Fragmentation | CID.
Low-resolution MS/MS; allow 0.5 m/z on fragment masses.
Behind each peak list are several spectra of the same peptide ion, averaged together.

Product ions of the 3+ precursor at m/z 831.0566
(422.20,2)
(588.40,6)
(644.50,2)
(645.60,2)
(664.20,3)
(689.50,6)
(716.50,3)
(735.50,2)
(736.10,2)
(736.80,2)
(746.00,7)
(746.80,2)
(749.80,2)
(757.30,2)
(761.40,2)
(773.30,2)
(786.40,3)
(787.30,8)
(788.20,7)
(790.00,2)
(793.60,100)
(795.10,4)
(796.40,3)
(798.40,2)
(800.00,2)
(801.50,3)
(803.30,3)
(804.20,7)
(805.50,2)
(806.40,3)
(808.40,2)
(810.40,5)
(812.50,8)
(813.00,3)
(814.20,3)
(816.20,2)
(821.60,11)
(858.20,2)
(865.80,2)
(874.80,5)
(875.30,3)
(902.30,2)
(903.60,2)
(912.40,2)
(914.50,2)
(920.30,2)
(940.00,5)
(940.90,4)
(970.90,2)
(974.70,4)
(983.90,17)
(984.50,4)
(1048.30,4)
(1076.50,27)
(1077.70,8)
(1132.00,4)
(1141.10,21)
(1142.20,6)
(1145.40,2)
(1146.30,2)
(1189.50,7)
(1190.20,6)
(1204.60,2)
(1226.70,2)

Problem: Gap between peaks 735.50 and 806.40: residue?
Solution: The step is 70.90; alanine (A) has residue mass 71.04 and matches it.

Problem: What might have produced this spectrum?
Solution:
1. IPEGESMQELSDRVNAALESC(+57.02)R (0.99)

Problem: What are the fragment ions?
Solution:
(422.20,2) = y3
(588.40,6) = ?
(644.50,2) = ?
(645.60,2) = ?
(664.20,3) = y5
(689.50,6) = y12++
(716.50,3) = ?
(735.50,2) = y6
(736.10,2) = ?
(736.80,2) = ?
(746.00,7) = y13++
(746.80,2) = ?
(749.80,2) = ?
(757.30,2) = ?
(761.40,2) = ?
(773.30,2) = ?
(786.40,3) = b14++
(787.30,8) = ?
(788.20,7) = ?
(790.00,2) = ?
(793.60,100) = y21+++
(795.10,4) = ?
(796.40,3) = ?
(798.40,2) = ?
(800.00,2) = ?
(801.50,3) = ?
(803.30,3) = ?
(804.20,7) = ?
(805.50,2) = ?
(806.40,3) = y7
(808.40,2) = ?
(810.40,5) = y14++
(812.50,8) = ?
(813.00,3) = ?
(814.20,3) = ?
(816.20,2) = ?
(821.60,11) = ?
(858.20,2) = ?
(865.80,2) = ?
(874.80,5) = ?
(875.30,3) = ?
(902.30,2) = ?
(903.60,2) = ?
(912.40,2) = ?
(914.50,2) = ?
(920.30,2) = ?
(940.00,5) = y16++
(940.90,4) = ?
(970.90,2) = ?
(974.70,4) = ?
(983.90,17) = y17++
(984.50,4) = ?
(1048.30,4) = ?
(1076.50,27) = y19++
(1077.70,8) = ?
(1132.00,4) = ?
(1141.10,21) = y20++
(1142.20,6) = ?
(1145.40,2) = ?
(1146.30,2) = ?
(1189.50,7) = y21++
(1190.20,6) = ?
(1204.60,2) = ?
(1226.70,2) = ?

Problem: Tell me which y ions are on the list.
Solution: y3, y5, y6, y7, y12, y13, y14, y16, y17, y19, y20 and y21.

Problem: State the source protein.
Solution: Probable phosphoglycerate mutase GpmB (gpmB, P0A7A2), residues 116 to 137.